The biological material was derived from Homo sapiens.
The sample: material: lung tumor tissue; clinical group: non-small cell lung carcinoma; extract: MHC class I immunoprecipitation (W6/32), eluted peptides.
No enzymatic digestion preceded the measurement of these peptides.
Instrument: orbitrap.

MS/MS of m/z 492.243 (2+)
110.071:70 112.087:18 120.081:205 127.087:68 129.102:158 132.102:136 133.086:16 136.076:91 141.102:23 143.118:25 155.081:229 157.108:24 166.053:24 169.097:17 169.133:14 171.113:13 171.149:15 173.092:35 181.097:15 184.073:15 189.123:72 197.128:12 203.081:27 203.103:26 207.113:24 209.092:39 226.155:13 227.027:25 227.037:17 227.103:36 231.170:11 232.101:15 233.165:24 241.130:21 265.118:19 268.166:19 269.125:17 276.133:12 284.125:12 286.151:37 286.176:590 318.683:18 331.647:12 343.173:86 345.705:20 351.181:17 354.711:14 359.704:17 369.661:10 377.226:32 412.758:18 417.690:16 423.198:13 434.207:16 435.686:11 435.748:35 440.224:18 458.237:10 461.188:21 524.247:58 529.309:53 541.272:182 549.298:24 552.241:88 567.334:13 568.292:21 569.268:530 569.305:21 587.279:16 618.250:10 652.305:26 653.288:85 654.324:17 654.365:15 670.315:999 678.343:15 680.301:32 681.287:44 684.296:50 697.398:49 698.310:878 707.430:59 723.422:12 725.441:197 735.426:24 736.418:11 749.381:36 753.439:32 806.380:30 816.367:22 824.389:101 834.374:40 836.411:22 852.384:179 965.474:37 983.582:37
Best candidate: REGPEEPGL, probability 99%
Chemical formula: C41H66N12O16
Bonds covered: 7 of 8
Species: Homo sapiens
Measured neutral mass: 982.471 Da
Identified fragments:
mz,ion
112.09,imm(R-NH3)
127.09,int GP-CO
132.10,y(1)
155.08,int GP
171.11,y(2)-H2O
189.12,y(2)
209.09,int PE-H2O
227.10,int PE
268.17,y(3)-H2O
269.13,b(2)-NH3
276.13,b(5)-H2O++
284.13,int EGP
286.15,b(2)
286.18,y(3)
343.17,b(3)
417.69,b(8)-H2O++
423.20,b(4)-NH3
440.22,b(4)
541.27,a(5)
552.24,b(5)-NH3
569.27,b(5)
670.32,a(6)
680.30,b(6)-H2O
681.29,b(6)-NH3
698.31,b(6)
824.39,a(8)
834.37,b(8)-H2O
852.38,b(8)